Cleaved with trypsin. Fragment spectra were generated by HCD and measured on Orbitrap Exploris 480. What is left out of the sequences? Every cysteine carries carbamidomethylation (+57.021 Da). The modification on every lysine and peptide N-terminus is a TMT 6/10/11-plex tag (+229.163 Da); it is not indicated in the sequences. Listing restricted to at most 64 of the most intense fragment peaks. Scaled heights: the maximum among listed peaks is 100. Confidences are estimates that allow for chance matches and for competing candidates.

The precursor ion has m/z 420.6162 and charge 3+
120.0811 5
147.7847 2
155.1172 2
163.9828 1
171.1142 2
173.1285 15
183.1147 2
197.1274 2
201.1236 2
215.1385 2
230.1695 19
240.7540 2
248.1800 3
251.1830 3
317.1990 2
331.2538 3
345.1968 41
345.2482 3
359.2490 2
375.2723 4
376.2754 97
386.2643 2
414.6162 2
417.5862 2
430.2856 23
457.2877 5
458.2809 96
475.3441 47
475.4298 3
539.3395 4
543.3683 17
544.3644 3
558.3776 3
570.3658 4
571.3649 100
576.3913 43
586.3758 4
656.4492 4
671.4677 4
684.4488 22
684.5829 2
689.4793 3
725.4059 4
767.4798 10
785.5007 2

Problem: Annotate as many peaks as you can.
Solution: 571.36 (b3+) | 376.28 (y1+) | 458.28 (b2+) | 475.34 (y2+) | 576.39 (y3+) | 345.20 (b1+) | 430.29 (a2+) | 684.45 (b4+) | 230.17 (tag ion) | 543.37 (a3+) | 173.13 (internal TV-CO) | 767.48 (b5-H2O+) | 656.45 (a4+) | 671.47 (y4-H2O+) | 689.48 (y4+) | 558.38 (y3-H2O+) | 215.14 (internal LT) | 197.13 (internal LT-H2O) | 414.62 (precursor-H2O+++) | 359.25 (y1-NH3+) | 183.11 (internal TV-H2O) | 317.20 (a1+) | 201.12 (internal TV) | 785.50 (b5+)

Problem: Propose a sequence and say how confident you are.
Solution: DLLLTVK
Probability correct: 0.99
Other candidates: nothing close